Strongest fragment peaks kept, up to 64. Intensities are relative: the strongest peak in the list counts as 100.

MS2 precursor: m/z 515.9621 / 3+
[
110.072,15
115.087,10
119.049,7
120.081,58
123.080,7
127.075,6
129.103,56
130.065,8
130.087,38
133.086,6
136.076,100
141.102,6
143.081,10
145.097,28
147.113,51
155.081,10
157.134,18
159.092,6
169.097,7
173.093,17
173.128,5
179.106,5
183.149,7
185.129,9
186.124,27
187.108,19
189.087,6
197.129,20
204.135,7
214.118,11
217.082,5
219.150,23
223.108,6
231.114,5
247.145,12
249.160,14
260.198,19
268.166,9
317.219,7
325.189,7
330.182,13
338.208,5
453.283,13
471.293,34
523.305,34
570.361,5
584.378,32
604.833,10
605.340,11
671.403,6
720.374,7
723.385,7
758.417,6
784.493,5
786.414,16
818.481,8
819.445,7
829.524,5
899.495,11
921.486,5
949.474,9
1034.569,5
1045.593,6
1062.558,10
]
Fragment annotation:
m/z 147.11: y1
m/z 260.20: y2
m/z 829.52: y8
m/z 1045.59: y10
m/z 523.31: y10^2
m/z 604.83: y11^2
m/z 338.21: b3
m/z 129.10: y1-H2O
m/z 130.09: y1-NH3
m/z 197.13: a2
m/z 136.08: Y immonium
m/z 605.34: y11^2 13C
Assignment: [Gln->pyro-Glu]-QLLYSEAARASILK
Match probability: 90%
Monoisotopic mass: 1544.8562 Da; Error: +5.3 ppm; From protein: Chaperonin GroEL (groEL, A0A0K2G9S5); Protein's organism: Nitrospira moscoviensis; Observed mass: 1544.864 Da

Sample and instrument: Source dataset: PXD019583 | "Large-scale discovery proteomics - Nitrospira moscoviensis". The sample was prepared from Nitrospira moscoviensis. The sample: strain: M-1; genome: NZ_CP011801.1; material: cells; medium: NOB mineral salts medium with nitrite; setting: membrane bioreactor, steady state; extract: membrane protein fraction (DDM solubilised). enzyme=trypsin. Instrument = Q Exactive.